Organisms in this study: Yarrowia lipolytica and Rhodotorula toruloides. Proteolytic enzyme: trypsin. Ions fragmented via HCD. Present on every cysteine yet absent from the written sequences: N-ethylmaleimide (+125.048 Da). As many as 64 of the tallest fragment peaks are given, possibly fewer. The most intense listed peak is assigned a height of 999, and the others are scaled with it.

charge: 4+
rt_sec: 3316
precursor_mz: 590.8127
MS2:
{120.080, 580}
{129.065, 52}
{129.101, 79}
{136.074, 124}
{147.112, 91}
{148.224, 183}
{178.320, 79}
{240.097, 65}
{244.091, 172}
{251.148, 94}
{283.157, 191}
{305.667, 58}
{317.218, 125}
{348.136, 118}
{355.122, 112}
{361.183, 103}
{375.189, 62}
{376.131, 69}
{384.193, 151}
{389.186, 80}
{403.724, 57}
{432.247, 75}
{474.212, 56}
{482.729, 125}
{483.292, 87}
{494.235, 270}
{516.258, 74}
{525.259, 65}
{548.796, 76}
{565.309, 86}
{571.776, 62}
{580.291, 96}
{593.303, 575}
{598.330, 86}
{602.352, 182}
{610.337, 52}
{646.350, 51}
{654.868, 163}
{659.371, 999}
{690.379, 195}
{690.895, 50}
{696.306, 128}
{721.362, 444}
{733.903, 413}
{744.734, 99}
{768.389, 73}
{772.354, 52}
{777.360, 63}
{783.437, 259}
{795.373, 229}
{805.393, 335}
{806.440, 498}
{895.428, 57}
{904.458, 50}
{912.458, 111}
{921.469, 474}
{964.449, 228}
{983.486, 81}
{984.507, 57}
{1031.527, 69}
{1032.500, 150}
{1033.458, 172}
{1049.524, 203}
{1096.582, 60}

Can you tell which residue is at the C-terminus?
K, lysine.

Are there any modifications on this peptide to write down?
No modifications to list.

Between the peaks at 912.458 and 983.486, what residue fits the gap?
Peak-to-peak difference 71.028; matches alanine (A), residue mass 71.037.

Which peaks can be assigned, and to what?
{"y1 +K": 147.112, "y5": 483.292, "y6 +Y": 646.350, "y8 +HE": 912.458, "y9 +A": 983.486, "y10 +I": 1096.582, "y10 2+": 548.796, "y11 2+ +V": 598.330, "y12 2+ +L": 654.868, "y13 2+ +A": 690.379, "y14 2+ +S": 733.903, "y15 2+ +V": 783.437, "y22 3+": 744.734, "b2 +GA": 129.065, "b8": 696.306, "b9 +V": 795.373, "y1-H2O": 129.101, "y8-NH3": 895.428, "b9-H2O": 777.360, "b9-H2O 2+": 389.186, "b11-NH3": 964.449, "b11-NH3 2+": 482.729, "imm(Y)": 136.074}

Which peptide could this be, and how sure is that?
GATGHSQGVVSALVIAHEYPPAAK (secure, 99%)
Apparently also in the isolation window: LHDQVQQDFGGLDGLK, charge 3, m/z 590.63; its peaks: b2 251.148, y3 317.218, y4 432.247, b4 494.235, b5 593.303, y6 602.352, y7 659.371, b6 721.362, y8 806.440, y9 921.469, y10 1049.524